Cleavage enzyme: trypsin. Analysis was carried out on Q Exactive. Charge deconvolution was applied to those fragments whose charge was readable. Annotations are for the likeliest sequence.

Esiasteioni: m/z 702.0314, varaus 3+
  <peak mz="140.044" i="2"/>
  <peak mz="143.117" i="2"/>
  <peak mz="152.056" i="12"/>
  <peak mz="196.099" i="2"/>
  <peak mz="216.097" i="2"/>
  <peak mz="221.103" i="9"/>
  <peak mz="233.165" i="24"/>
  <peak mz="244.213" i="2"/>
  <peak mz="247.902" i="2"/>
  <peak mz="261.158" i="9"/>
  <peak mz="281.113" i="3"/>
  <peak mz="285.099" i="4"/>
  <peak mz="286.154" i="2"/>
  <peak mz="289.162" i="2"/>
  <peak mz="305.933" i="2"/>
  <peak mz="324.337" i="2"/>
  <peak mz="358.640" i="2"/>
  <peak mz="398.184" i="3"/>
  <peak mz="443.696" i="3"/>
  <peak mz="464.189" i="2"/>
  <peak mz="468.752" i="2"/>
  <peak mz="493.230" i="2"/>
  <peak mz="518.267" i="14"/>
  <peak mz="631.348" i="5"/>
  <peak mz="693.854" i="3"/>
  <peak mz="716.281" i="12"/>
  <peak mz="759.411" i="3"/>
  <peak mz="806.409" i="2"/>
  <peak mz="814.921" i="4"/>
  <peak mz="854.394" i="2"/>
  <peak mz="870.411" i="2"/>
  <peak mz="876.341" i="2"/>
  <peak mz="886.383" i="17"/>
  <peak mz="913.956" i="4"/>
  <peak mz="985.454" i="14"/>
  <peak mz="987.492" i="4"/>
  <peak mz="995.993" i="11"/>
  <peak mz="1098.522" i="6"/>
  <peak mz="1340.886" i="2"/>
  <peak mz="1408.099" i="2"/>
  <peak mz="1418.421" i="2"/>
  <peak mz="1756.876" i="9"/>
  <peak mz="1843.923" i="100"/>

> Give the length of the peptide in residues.
Its length is 18 residues.

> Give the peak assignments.
- y3 +GGR, 289.162
- y5 +TQ, 518.267
- y6 +I, 631.348
- y7 +Q, 759.411
- y12^2+, 693.854
- y14^2+ +EI, 814.921
- y15 +Q, 1756.876
- y16 +S, 1843.923
- y17^2+ +F, 995.993
- b2 +IF, 261.158
- y9-NH3, 985.454
- y9-NH3^2+, 493.230
- y14-NH3^2+, 806.409
- y16-NH3^2+, 913.956
- y17-NH3^2+, 987.492
- a2, 233.165
- internal-SQ, 216.097

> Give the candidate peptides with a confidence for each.
- IFSQEIRDINEQITQGGR (very strong, 99%)

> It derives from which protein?
Myosin-1 (myo-1, P02567), residues 1511 to 1528.

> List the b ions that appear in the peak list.
b2.

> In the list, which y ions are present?
y3, y5, y6, y7, y12, y14, y15, y16 and y17.